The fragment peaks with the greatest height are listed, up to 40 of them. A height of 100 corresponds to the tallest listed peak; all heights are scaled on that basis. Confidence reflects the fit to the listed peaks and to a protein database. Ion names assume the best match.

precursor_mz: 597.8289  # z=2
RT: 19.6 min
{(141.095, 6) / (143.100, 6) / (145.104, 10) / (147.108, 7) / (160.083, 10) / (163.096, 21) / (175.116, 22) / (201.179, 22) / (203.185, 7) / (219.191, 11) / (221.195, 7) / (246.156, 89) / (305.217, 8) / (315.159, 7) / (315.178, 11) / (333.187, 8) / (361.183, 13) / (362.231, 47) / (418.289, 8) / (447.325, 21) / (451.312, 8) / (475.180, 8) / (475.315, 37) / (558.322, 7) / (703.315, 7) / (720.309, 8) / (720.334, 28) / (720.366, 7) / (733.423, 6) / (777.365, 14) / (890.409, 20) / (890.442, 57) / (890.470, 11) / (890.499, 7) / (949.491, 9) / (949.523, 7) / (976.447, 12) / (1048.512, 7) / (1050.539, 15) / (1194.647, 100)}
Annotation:
175.116	y1 +R
246.156	y2 +A
361.183	y3 +D
720.334	y6 +PFD
362.231	b1 +(+304.21)-G
475.315	b2 +I
949.491	b6
703.315	y6-NH3
447.325	a2
1194.647	parent
475.180	PFDD internal
Ranked matches: {"(+304.21)-GIPFDDAR": "high"}
Formula: C46[13C]7H83N14[15N]O16
Precursor mass error: +7.1 ppm
Cleavages seen: 5 of 7
From protein: ABC transporter substrate-binding protein (TEU_08000, A0A097QUX1)
Organism: Thermococcus eurythermalis
Neutral mass: 1193.643 Da
Residues the ladder does not order: P3-D5

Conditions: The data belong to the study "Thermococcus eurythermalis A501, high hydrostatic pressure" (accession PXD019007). Species: Thermococcus eurythermalis. Sample conditions: strain: A501; material: cells; medium: Thermococcales rich medium; genome: CP008887-CP008888. The protein sample was treated with trypsin for digestion. Instrument: TripleTOF 5600.